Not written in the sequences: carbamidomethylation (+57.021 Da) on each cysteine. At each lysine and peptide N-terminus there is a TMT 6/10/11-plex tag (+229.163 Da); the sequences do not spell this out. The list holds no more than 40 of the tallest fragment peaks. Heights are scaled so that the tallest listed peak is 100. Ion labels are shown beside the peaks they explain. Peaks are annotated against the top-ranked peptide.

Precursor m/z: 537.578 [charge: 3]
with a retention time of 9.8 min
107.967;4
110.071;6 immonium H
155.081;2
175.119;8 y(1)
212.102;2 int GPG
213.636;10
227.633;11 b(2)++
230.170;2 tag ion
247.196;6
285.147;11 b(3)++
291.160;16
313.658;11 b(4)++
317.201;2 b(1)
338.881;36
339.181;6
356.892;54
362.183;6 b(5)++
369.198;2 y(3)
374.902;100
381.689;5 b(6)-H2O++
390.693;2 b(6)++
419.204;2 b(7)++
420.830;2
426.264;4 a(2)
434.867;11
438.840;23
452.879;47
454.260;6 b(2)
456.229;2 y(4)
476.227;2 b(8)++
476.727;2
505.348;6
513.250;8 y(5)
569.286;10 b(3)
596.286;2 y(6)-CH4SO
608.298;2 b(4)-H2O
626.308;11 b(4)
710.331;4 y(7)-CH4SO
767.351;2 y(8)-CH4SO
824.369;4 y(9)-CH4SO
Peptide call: SHDGPGGNM(ox)GSGHR (high, 99%)
Monoisotopic mass: 1609.7218 Da | Cleavages seen: 12 of 13 | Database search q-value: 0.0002 | Source protein: Serine/threonine-protein phosphatase 1 regulatory subunit 10 (Ppp1r10, Q80W00)

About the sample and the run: Material from Mus musculus was analysed. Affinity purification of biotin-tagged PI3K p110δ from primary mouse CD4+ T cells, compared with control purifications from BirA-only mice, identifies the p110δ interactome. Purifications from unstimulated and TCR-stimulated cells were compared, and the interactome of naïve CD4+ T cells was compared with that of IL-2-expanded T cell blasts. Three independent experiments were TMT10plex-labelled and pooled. The sample: material: CD4+ T cell blasts; extract: streptavidin affinity purification; mixed: p110δ-AviTag vs control pull-down, unstimulated vs TCR-stimulated. Protein digestion was performed with trypsin. The instrument was Q Exactive Plus, and the fragmentation method was HCD.